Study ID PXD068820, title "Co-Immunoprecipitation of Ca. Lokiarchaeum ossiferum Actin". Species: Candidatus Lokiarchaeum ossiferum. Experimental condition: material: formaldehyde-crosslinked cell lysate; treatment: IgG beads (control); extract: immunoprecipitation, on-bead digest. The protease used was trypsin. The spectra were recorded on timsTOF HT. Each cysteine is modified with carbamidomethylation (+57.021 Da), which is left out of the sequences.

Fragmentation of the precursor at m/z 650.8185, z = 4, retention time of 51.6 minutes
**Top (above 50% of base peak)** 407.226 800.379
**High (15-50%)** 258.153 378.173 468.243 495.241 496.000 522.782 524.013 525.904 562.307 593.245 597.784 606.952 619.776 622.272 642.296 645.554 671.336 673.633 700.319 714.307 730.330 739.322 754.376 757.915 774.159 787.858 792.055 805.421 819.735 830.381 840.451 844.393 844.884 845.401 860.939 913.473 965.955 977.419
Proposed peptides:
- FSEIDHFVYHDSPLIEYTPYK (prob. 0.90)
Modified residues: none
Chemical formula: C124H170N26O36
Calculated monoisotopic mass: 2599.2271 Da
Error: +6.8 ppm
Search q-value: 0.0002
Species: Candidatus Lokiarchaeum
Neutral mass: 2599.245 Da
Residues whose order the peaks leave open: F1-S12, Y17-T18, P19-K21
Matched peaks: y3 (407.23) | y9^2+ (562.31) | y5 (671.34) | b12-H2O^2+ (730.33) | b12^2+ (739.32) | b13^2+ (787.86) | y6 (800.38) | b14^2+ (844.39) | y7 (913.47)